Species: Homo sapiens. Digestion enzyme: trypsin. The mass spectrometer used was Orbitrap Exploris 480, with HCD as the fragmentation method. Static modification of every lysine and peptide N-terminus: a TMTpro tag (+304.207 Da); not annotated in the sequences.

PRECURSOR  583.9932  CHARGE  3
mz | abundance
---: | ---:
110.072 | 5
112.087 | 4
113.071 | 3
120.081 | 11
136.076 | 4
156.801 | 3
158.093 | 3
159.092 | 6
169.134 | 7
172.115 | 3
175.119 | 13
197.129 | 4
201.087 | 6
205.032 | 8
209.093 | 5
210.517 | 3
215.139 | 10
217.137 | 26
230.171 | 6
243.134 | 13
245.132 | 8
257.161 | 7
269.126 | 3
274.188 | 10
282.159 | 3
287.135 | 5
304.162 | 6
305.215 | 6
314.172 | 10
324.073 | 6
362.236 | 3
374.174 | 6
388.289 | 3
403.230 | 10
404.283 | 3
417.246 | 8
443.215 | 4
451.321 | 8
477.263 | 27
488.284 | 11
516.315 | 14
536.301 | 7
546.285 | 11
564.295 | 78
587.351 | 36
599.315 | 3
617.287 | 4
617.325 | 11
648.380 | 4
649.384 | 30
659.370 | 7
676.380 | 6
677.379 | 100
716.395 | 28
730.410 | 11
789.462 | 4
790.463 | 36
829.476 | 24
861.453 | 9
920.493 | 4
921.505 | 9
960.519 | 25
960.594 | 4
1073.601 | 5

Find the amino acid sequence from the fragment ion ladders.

In neutral form, the 3+ precursor at m/z 583.9932 has a mass of 1748.958 Da.

y ions read from the C-terminal end; the starting point is water plus a proton (19.018):
y2 274.188: +255.170 = tentatively R + V, order unknown
y3 403.230: +129.042 = E
y4 516.315: +113.085 = L/I
y5 587.351: +71.036 = A
y6 716.395: +129.044 = E
y7 829.476: +113.081 = L/I
y8 960.519: +131.043 = M
y9 1073.601: +113.082 = L/I
Last y -> MH+ (whole peptide): 676.36 = tentatively W + W, after taking off the terminal +304.21

b ions: N-terminus first, starting mass one proton (1.007):
b1 362.236: +361.229 = G with the terminal +304.21
b2 477.263: +115.027 = tentatively D
b3 564.295: +87.032 = S
b4 677.379: +113.084 = L/I
b5 790.463: +113.084 = L/I
b6 921.505: +131.042 = M

These steps get as far as G<gap 115.027>SLLMLEALE<gap 255.170>, leaving the gaps open. Mass does not tell L from I, so L stands for either.

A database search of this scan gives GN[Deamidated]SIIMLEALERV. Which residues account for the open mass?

115.027: N[Deamidated], 115.027 by calculation
255.170: RV, 255.170 by calculation
Peptide mass: 1748.967 Da (calculated).

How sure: very strong
Peak assignments: [(112.087, "imm R-NH3"), (201.087, "EA internal"), (215.139, "LE-CO internal"), (217.137, "IM-CO internal"), (243.134, "LE internal"), (245.132, "IM internal"), (257.161, "y2-NH3"), (274.188, "y2"), (305.215, "intact tag"), (314.172, "LEA internal"), (362.236, "b1"), (374.174, "MLE internal"), (403.230, "y3"), (443.215, "EALE internal"), (477.263, "b2"), (516.315, "y4"), (536.301, "a3"), (546.285, "b3-H2O"), (564.295, "b3"), (587.351, "y5"), (649.384, "a4"), (659.370, "b4-H2O"), (677.379, "b4"), (716.395, "y6"), (790.463, "b5"), (829.476, "y7"), (921.505, "b6"), (960.519, "y8"), (1073.601, "y9")]